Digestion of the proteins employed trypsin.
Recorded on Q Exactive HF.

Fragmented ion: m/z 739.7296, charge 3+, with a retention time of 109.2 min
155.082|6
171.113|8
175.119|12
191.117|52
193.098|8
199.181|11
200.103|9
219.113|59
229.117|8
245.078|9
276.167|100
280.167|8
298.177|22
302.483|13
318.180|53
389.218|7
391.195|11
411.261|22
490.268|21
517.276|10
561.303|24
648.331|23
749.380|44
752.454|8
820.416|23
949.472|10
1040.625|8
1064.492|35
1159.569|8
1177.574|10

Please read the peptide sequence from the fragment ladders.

The precursor is at m/z 739.7296, its charge is 3+, and its neutral mass is 2216.167 Da.

y ions, from the C-terminus, starting at water plus a proton (19.018):
y1 175.119: +156.101 = R
y2 276.167: +101.048 = T
y3 391.195: +115.028 = D
y4 490.268: +99.073 = V
y5 561.303: +71.035 = A
y6 648.331: +87.028 = S
y7 749.380: +101.049 = T
y8 820.416: +71.036 = A
y9 949.472: +129.056 = E
y10 1064.492: +115.020 = D
y11 1177.574: +113.082 = L/I
Subtract the last y ion from the whole peptide (MH+): 1039.60 = a gap that this step does not resolve

b ions read from the N-terminal end; the starting point is a proton (1.007):
b2 219.113: +218.106 = maybe A + F; order not shown
b3 318.180: +99.067 = V
b4 389.218: +71.038 = A
b5 517.276: +128.058 = Q
b? 1040.625: +523.349 = a gap that this step does not resolve

That gives [gap 218.106]VAQ[gap 523.349]LDEATSAVDTR; these steps do not settle the rest. Any L could be I.

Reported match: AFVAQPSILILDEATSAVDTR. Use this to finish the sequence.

Gap 218.106 -> AF (218.106)
Gap 523.349 -> PSILI (523.337)
The peptide's calculated mass is 2216.169 Da.

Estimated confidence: 99%
Labelled peaks:
m/z 171.11: internal VA
m/z 175.12: y1
m/z 191.12: a2
m/z 200.10: internal AQ
m/z 219.11: b2
m/z 229.12: internal LD
m/z 245.08: internal DE
m/z 276.17: y2
m/z 280.17: internal PSI-18
m/z 298.18: internal PSI
m/z 318.18: b3
m/z 389.22: b4
m/z 391.20: y3
m/z 411.26: internal PSIL
m/z 490.27: y4
m/z 517.28: b5
m/z 561.30: y5
m/z 648.33: y6
m/z 749.38: y7
m/z 820.42: y8
m/z 949.47: y9
m/z 1040.63: b10
m/z 1064.49: y10
m/z 1159.57: y11-18
m/z 1177.57: y11